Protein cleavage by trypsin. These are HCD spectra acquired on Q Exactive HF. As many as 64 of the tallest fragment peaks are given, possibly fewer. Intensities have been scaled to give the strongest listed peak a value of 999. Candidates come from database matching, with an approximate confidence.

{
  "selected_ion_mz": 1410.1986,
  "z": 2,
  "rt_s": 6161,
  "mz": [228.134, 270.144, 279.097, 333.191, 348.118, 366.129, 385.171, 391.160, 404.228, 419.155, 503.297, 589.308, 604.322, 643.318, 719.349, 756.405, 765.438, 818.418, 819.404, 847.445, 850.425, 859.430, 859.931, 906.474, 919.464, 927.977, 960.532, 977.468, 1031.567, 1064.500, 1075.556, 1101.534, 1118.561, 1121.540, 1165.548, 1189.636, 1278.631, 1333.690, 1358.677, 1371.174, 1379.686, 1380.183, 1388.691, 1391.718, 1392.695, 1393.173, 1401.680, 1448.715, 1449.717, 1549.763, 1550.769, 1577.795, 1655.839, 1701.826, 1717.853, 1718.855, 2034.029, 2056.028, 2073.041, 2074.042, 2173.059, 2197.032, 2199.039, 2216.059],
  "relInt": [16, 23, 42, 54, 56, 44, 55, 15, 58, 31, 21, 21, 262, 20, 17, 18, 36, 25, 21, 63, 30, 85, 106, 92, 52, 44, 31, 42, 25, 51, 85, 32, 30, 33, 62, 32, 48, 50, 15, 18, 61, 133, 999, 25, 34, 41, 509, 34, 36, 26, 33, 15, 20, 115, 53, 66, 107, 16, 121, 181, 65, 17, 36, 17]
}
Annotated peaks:
ion	m/z
y5	604.322
y6 +D	719.349
y7 +V	818.418
y9 +K[Carbamyl]E	1118.561
y16++	927.977
b11	1121.540
b17	1701.826
b21	2216.059
y9-NH3	1101.534
y16-NH3++	919.464
b21-NH3	2199.039
precursor-NH3++	1401.680
internal IGG	228.134
Assignment: VMGFIGGTSDRPAPISDK[Carbamyl]EVDAIMNR (confidence 0.35)
Measured neutral mass: 2818.383 Da